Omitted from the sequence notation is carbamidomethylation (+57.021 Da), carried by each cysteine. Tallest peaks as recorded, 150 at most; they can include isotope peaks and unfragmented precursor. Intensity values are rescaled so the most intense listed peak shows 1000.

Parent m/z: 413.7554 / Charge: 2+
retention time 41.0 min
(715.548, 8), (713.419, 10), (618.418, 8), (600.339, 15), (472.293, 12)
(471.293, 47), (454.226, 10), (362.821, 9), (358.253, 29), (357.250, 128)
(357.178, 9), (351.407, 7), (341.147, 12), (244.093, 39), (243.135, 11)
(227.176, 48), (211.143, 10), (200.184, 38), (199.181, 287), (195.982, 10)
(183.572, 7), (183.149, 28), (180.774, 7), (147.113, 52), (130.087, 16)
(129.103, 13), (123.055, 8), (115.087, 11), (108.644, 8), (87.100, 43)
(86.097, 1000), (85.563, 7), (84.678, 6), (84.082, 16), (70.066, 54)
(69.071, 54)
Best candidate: ILENPIK (near certain)
Mods: none
Chemical formula: C38H67N9O11
Theoretical neutral mass: 825.4960 Da
Explained intensity: 92%
Protein: DEAD-box ATP-dependent RNA helicase RhpA (rhpA, O25029)
Taxon: Helicobacter pylori
Fragment ions: 70.07 imm P | 84.08 imm K-NH3 | 86.10 imm L/I | 87.10 imm L/I 13C | 129.10 y1-H2O | 130.09 y1-NH3 | 147.11 y1 | 183.15 int. PI-CO | 199.18 a2 | 200.18 a2 13C | 211.14 int. PI | 227.18 b2 | 243.14 int. LE | 244.09 int. EN | 341.15 int. ENP | 357.18 int. LEN | 357.25 y3 | 358.25 y3 13C | 471.29 y4 | 472.29 y4 13C | 600.34 y5 | 713.42 y6

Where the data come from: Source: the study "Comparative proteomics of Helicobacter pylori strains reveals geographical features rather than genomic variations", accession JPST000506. Recorded for this sample: organism: Helicobacter pylori. The protease here was trypsin.